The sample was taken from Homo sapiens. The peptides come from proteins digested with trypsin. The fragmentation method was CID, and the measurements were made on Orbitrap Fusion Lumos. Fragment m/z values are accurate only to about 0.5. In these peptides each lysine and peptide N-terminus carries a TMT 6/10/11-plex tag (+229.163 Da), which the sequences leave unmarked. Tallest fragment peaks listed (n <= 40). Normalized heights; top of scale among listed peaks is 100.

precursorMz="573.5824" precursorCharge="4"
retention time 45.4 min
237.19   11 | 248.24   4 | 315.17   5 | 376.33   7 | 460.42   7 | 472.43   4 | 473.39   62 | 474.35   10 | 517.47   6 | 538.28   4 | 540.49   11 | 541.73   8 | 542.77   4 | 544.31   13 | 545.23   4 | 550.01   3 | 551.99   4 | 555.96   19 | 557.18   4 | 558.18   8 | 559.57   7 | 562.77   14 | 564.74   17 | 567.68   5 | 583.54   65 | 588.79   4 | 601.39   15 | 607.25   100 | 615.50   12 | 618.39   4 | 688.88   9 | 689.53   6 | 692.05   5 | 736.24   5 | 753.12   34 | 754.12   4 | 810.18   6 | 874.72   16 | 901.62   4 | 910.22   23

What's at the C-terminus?
The residue is lysine (K).

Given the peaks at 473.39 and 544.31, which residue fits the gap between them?
The spacing of 70.92 matches alanine (A), whose residue mass is 71.04.

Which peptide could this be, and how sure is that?
LQHVLVYFFQNEAPK
Certainty: 99%
Next best: none in contention

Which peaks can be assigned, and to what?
{"y2++": 237.19, "y1": 376.33, "b6++": 460.42, "y2": 473.39, "y2 iso1": 474.35, "y3": 544.31, "y3 iso1": 545.23, "b8++": 615.50, "b9++": 688.88, "b10++": 753.12, "b11++": 810.18, "b12++": 874.72, "b13++": 910.22}

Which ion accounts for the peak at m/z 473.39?
Assignment for m/z 473.39: y2, i.e. the last 2 residues (PK), charge 1+.

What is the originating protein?
Ubiquitin carboxyl-terminal hydrolase 28 (USP28, Q96RU2), residues 825 to 839.

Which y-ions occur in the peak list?
y1, y2 and y3.